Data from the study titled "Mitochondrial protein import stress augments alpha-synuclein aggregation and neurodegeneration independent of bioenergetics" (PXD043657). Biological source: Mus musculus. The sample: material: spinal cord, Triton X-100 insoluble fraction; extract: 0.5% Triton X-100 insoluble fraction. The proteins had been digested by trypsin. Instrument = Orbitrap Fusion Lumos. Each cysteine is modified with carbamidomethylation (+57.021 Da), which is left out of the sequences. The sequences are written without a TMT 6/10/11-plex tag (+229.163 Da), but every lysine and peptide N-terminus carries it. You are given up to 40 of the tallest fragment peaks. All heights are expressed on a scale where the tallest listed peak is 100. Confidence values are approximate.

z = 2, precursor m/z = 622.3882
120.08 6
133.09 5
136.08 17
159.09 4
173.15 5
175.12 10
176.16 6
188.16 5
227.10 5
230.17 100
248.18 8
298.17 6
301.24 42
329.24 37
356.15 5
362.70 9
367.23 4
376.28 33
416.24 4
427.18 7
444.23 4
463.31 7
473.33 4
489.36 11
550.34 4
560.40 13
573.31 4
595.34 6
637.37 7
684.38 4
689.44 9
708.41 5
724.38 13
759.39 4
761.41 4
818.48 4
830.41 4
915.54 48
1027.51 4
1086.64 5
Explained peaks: 227.10: internal PE; 230.17: whole tag; 301.24: a1; 329.24: b1; 356.15: internal PEE; 376.28: y1; 427.18: internal PEEA; 489.36: y2; 560.40: y3; 684.38: b4; 689.44: y4; 818.48: y5; 915.54: y6
Proposed peptide: VPEEALK, probability 99%
Modified residues: only the fixed ones | Calculated mass: 1242.7589 Da | Cleavages seen: 6 of 6 | Observed mass: 1242.762 Da